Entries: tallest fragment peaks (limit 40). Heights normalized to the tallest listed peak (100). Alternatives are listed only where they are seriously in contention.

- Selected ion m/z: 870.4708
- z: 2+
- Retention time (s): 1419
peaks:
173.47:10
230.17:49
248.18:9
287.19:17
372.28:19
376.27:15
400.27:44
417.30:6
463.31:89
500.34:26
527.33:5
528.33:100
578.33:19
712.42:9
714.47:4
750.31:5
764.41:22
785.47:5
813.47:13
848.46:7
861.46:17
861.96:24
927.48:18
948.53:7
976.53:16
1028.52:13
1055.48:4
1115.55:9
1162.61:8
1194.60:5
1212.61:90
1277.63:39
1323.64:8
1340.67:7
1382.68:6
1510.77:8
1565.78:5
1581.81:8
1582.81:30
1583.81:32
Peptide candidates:
1) [TMT6plex]-GLQPSTYWDSK[TMT6plex] (confidence 0.99)
Modified residues: a TMT 6/10/11-plex tag on the N-terminus and a TMT 6/10/11-plex tag on K11 | Calculated mass: 1738.9296 Da | Bond coverage: 10 of 10 | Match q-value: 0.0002 | Species: Chaetomium thermophilum | Measured neutral mass: 1738.927 Da | Residues the ladder does not order: none
Ions assigned:
230.17 → intact tag
287.19 → b1
372.28 → a2
376.27 → y1
400.27 → b2
463.31 → y2
500.34 → a3
528.33 → b3
578.33 → y3
712.42 → b5
750.31 → internal-PSTYWD
764.41 → y4
785.47 → a6
813.47 → b6
861.46 → precursor-H2O²⁺
861.96 → precursor-NH3²⁺
927.48 → y5
948.53 → a7
976.53 → b7
1028.52 → y6
1115.55 → y7
1162.61 → b8
1194.60 → y8-H2O
1212.61 → y8
1277.63 → b9
1323.64 → y9-NH3
1340.67 → y9

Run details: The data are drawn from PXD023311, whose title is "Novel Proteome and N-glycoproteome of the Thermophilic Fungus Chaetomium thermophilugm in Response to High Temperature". In terms of species, the sample is from Thermochaetoides thermophila. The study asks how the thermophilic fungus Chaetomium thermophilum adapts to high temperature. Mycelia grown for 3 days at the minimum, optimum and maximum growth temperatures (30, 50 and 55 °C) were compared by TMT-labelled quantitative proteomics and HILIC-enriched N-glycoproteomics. Proteins were subjected to digestion with trypsin. The fragmentation method was HCD, and the measurements were made on Q Exactive Plus.